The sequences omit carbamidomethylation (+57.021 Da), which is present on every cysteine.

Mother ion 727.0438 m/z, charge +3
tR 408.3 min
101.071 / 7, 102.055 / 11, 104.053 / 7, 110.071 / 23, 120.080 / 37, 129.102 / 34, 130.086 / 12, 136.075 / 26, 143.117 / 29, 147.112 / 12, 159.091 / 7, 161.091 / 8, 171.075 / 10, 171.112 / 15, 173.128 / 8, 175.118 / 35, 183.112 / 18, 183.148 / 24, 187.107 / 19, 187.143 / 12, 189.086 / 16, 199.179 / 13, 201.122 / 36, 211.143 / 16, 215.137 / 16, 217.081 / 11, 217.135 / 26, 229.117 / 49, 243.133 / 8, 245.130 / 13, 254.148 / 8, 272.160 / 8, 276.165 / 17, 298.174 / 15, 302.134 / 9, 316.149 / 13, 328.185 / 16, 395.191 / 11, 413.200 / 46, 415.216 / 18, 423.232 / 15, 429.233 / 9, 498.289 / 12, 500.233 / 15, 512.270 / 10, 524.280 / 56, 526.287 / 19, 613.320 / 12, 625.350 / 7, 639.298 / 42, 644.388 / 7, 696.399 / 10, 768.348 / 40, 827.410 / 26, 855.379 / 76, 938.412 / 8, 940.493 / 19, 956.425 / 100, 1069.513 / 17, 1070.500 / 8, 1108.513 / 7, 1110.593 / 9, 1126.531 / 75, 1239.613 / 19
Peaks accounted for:
ion	m/z
y8	956.425
y7	855.379
y10	1126.531
y4	524.280
b2	229.117
internal PISD	413.200
y6	768.348
F immonium	120.080
a2	201.122
y1	175.118
internal IG-CO	143.117
b8	827.410
internal PI-CO	183.148
b9	940.493
y11	1239.613
internal PISDI	526.287
internal VS	187.107
b4	415.216
y2	276.165
y9	1069.513
internal PI	211.143
internal IT	215.137
b3	328.185
internal TS	189.086
internal IG	171.112
y3	423.232
internal SPI	298.174
internal ISD	316.149
internal IT-CO	187.143
internal SE	217.081
E immonium	102.055
internal TS-H2O	171.075
b5	512.270
b11	1110.593
internal ISDI	429.233
internal DVS	302.134
internal GIT-H2O	254.148
internal GIT	272.160
internal TS-CO	161.091
y8-H2O	938.412
b6	625.350
y10-H2O	1108.513
Peptide matches:
#1 LDVSPISDIIGITSEDTFTR, probability 99%
Molecular formula: C95H155N23O35
Precursor mass error: +1.8 ppm
Matched intensity: 75%
Bonds covered: 16 of 19
Neutral mass: 2178.110 Da

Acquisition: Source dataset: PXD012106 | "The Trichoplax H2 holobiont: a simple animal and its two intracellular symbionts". Taxonomy: Trichoplax sp. H2. Experimental condition: material: whole animals. Enzyme: trypsin. Which instrument and fragmentation? Q Exactive and HCD.